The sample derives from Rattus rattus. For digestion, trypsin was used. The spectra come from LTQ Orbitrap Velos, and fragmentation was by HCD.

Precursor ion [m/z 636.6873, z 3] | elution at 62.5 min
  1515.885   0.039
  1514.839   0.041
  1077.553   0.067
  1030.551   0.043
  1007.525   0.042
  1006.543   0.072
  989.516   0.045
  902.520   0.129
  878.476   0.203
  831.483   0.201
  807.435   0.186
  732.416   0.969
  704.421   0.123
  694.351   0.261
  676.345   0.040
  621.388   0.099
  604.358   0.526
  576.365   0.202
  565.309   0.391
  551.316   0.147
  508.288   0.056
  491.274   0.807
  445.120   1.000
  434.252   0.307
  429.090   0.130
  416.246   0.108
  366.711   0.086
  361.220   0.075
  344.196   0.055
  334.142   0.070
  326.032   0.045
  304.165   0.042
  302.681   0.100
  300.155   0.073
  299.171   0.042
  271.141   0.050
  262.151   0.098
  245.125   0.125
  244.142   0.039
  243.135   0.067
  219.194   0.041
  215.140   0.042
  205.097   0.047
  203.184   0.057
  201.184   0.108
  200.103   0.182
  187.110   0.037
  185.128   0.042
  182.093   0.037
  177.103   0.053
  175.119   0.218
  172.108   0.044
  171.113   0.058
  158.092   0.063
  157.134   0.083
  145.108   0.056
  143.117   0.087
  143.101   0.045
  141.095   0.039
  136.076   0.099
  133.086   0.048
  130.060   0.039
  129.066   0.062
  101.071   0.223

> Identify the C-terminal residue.
Arginine, symbol R.

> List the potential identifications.
(+304.21)-EGLQVAQALEGFVSR
Assignment confidence: high

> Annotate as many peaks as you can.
{"101.071": "Imm-Q", "143.117": "internal GL-CO", "157.134": "internal AL-CO", "158.092": "y1-NH3+", "171.113": "internal GL", "172.108": "y3-H2O++", "175.119": "y1+", "177.103": "internal GF-CO", "185.128": "internal AL", "187.110": "internal VS", "200.103": "internal AQ", "205.097": "internal GF", "215.140": "internal LE-CO", "243.135": "internal LE", "244.142": "y2-H2O+", "245.125": "y2-NH3+", "262.151": "y2+", "271.141": "internal AQA", "299.171": "internal GLQ", "300.155": "internal LEG", "304.165": "internal GFV", "334.142": "internal EGF", "344.196": "y3-NH3+", "361.220": "y3+", "434.252": "b1+", "491.274": "b2+", "508.288": "y4+", "565.309": "y5+", "576.365": "a3+", "604.358": "b3+", "676.345": "y6-H2O+", "694.351": "y6+", "704.421": "a4+", "732.416": "b4+", "807.435": "y7+", "831.483": "b5+", "878.476": "y8+", "902.520": "b6+", "989.516": "y9-NH3+", "1006.543": "y9+", "1077.553": "y10+"}

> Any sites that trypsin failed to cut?
No missed cleavages.

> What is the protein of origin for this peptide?
DNA-directed RNA polymerase (Polrmt, A6K8X9, Rattus norvegicus), residues 942 to 956; number of other genes with the same peptide: 1.

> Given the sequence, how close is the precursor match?
Since the calculated m/z is 636.6879, the error works out to -1.0 ppm.